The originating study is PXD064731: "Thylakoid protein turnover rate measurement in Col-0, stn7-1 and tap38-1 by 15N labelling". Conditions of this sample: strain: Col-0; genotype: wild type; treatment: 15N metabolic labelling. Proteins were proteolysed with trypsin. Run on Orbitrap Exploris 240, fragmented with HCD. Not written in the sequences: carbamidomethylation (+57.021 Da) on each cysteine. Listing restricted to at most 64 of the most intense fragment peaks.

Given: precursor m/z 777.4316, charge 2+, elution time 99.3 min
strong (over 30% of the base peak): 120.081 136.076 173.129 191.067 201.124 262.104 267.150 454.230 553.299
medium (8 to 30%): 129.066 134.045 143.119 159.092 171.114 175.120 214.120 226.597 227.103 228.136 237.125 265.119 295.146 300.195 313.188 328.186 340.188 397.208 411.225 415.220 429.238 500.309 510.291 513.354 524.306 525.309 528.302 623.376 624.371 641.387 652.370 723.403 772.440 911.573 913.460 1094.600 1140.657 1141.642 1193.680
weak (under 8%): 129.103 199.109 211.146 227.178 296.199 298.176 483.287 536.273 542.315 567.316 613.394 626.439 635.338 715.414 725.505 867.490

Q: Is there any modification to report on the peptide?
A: No modification to report.

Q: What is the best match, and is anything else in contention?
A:
  SLVDLLPEINVVAGD [99%]

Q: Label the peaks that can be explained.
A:
y1+: 134.045
a2+: 173.129
y2+: 191.067
b2+: 201.124
internal VAG: 228.136
y3+: 262.104
b3+: 300.195
internal NVV: 313.188
internal LVD: 328.186
internal LPE: 340.188
b4-H2O+: 397.208
b4+: 415.220
internal PEIN: 454.230
a5+: 500.309
b5-H2O+: 510.291
b5+: 528.302
internal PEINV: 553.299
a6+: 613.394
b6-H2O+: 623.376
b6+: 641.387
internal PEINVV: 652.370
b8+: 867.490
y9+: 913.460
b11+: 1193.680

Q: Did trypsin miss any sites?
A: Count: 0.